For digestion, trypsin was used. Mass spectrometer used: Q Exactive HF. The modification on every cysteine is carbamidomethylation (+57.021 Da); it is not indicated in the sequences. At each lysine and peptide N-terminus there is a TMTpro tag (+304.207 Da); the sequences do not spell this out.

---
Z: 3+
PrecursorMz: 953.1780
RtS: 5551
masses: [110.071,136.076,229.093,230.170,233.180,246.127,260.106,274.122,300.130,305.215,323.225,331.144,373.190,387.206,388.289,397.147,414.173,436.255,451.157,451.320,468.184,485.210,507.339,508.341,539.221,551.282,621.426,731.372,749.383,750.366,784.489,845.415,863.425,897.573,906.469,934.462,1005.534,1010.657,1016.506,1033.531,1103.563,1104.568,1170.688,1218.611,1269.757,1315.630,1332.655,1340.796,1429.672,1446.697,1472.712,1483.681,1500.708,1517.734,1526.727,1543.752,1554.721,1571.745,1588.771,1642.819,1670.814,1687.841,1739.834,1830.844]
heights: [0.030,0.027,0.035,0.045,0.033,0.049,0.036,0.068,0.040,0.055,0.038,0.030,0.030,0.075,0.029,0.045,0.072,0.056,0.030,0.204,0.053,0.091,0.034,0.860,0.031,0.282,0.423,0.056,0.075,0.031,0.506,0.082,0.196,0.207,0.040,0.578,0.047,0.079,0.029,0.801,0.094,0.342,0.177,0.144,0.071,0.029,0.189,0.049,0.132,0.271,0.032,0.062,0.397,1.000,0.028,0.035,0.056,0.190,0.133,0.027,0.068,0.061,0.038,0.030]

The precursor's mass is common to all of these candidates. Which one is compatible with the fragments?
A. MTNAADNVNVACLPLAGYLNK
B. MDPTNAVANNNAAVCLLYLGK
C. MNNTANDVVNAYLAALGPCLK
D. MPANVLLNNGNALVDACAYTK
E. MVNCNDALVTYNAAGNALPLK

Pick B, MDPTNAVANNNAAVCLLYLGK.

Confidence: almost certain
Peak assignments:
immonium Y 136.076
int. NN 229.093
int. CL-CO 246.127
int. VC 260.106
int. CL 274.122
int. ANN 300.130
tag ion 305.215
int. AVC 331.144
int. VCL 373.190
int. CLL 387.206
int. ANNN 414.173
b1 436.255
y1 451.320
y2 508.341
b2 551.282
y3 621.426
b4-H2O 731.372
b4 749.383
y4 784.489
b5-H2O 845.415
b5 863.425
y5 897.573
a6 906.469
b6 934.462
a7 1005.534
y6 1010.657
b7-NH3 1016.506
b7 1033.531
b8 1104.568
y7 1170.688
b9 1218.611
y8 1269.757
b10-NH3 1315.630
b10 1332.655
y9 1340.796
b11-NH3 1429.672
b11 1446.697
b12-NH3 1500.708
b12 1517.734
b13-NH3 1571.745
b13 1588.771
b14-NH3 1670.814
b14 1687.841
b15-NH3 1830.844